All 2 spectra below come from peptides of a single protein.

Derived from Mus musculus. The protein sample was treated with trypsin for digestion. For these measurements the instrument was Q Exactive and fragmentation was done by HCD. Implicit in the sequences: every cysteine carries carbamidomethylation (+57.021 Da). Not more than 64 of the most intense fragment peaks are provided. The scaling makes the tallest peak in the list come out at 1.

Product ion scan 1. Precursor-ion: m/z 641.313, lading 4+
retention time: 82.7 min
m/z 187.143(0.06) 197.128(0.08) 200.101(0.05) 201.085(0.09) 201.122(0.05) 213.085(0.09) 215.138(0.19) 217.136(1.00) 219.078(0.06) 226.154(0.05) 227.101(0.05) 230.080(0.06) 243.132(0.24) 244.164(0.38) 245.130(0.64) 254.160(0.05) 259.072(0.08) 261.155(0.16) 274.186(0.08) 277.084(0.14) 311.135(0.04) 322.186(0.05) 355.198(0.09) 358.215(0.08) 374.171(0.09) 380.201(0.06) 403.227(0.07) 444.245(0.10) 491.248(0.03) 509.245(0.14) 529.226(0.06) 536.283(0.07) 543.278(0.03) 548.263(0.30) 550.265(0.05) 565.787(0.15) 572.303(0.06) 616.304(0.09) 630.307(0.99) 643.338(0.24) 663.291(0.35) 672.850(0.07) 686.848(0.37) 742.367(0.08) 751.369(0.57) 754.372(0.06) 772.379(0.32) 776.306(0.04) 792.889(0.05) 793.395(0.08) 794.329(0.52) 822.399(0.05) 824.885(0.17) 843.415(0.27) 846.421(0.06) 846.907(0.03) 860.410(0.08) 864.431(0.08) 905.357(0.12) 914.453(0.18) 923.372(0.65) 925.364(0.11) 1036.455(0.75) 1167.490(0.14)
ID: RPRPHDEELEIEM[Oxidation]AAEAQAEPK
Probability: 99%
Peak annotations:
* 244.164 = y2
* 444.245 = y4
* 572.303 = y5
* 643.338 = y6
* 772.379 = y7
* 843.415 = y8
* 914.453 = y9
* 254.160 = b2
* 380.201 = b6(2+)
* 509.245 = b8(2+)
* 565.787 = b9(2+)
* 630.307 = b10(2+)
* 686.848 = b11(2+)
* 751.369 = b12(2+)
* 824.885 = b13(2+)
* 550.265 = b13(3+)
* 860.410 = b14(2+)
* 226.154 = y2-H2O
* 355.198 = y3-H2O
* 754.372 = y7-H2O
* 742.367 = b6-NH3
Probably co-isolated: LMIEMDGTENK (2+, m/z 640.80): b2 245.130, y2 261.155, b3 358.215, y5 548.263, y6 663.291, y7 794.329, y8 923.372, y9 1036.455, y10 1167.490

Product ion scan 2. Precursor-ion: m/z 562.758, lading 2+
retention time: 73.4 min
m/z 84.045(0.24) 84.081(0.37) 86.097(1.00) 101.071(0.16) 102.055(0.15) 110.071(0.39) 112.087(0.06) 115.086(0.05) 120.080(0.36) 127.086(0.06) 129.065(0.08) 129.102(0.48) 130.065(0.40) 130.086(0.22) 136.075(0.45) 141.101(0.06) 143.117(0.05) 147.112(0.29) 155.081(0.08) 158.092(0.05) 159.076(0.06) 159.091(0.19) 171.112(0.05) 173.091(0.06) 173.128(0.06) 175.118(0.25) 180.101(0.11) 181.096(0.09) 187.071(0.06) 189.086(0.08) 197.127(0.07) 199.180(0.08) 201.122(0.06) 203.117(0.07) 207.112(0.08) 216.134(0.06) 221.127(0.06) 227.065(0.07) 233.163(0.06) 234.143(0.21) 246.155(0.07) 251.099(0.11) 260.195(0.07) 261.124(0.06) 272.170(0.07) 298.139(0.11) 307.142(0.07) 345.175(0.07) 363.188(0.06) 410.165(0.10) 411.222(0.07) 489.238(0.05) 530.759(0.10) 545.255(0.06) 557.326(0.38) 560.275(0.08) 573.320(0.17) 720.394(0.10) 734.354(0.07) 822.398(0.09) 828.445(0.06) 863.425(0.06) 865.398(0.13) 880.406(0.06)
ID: M[Oxidation]PCFPIESK
Probability: 99%
Peak annotations:
* 147.112 = y1
* 234.143 = y2
* 363.188 = y3
* 573.320 = y5
* 720.394 = y6
* 880.406 = y7
* 489.238 = y8(2+)
* 129.102 = y1-H2O
* 130.086 = y1-NH3
* 216.134 = y2-H2O
* 345.175 = y3-H2O
* 181.096 = b2-CH4SO
* 530.759 = precursor-CH4SO(2+)
* 84.045 = imm E-H2O
* 84.081 = imm K-NH3
* 86.097 = imm L/I
* 102.055 = imm E
* 120.080 = imm F

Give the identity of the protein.
Microtubule-associated protein 2 (Map2, P20357).